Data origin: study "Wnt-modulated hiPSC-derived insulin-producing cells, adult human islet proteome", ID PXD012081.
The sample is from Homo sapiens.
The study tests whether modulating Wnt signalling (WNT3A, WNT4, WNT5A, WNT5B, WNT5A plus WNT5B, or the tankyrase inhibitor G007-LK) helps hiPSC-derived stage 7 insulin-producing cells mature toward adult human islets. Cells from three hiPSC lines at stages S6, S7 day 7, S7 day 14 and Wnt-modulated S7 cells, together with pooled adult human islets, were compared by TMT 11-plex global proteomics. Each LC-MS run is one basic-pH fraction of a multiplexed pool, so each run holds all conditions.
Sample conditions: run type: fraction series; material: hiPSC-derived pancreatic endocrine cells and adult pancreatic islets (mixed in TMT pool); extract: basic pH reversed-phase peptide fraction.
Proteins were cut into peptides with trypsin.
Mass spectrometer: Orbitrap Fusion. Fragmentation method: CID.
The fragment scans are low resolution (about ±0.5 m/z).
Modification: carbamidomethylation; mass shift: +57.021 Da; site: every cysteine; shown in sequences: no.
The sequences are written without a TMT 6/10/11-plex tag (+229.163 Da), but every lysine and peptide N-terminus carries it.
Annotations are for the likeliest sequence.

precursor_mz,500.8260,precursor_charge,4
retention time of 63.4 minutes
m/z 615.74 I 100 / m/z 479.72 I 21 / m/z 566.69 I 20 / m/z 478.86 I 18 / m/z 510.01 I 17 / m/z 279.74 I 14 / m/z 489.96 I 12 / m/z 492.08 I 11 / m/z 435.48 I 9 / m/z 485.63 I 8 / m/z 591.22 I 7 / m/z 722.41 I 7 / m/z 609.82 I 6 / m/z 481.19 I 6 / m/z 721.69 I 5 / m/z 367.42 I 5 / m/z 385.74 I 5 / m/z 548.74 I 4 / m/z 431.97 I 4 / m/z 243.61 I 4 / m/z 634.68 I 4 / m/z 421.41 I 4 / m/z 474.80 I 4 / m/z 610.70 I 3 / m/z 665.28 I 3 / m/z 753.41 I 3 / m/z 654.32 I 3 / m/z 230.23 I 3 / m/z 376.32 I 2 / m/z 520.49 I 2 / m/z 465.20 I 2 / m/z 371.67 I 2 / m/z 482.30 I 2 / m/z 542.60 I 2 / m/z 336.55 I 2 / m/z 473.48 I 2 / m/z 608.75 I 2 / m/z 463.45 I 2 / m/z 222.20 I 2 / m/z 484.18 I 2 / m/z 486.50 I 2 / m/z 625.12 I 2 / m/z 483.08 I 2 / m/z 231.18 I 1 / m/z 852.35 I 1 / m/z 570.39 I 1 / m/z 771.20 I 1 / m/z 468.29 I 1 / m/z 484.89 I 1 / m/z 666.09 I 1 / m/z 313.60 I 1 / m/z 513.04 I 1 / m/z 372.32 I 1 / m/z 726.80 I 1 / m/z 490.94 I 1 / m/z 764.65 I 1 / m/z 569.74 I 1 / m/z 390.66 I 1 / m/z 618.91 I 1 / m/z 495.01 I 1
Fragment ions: 376.32 y1, 367.42 y2++, 431.97 y3++, 510.01 y5++, 566.69 y6++, 615.74 y7++, 279.74 b3++, 385.74 b5++, 435.48 b6++, 492.08 b7++, 654.32 b4-NH3, 753.41 b5-NH3
Match: GRDIVVLGVEKK [99%]
Modified residues: only the fixed ones; Calculated mass: 1999.2762 Da; Precursor mass error: -0.7 ppm; Backbone bonds with an ion: 7 of 11; Protein's organism: Homo sapiens; Observed mass: 1999.275 Da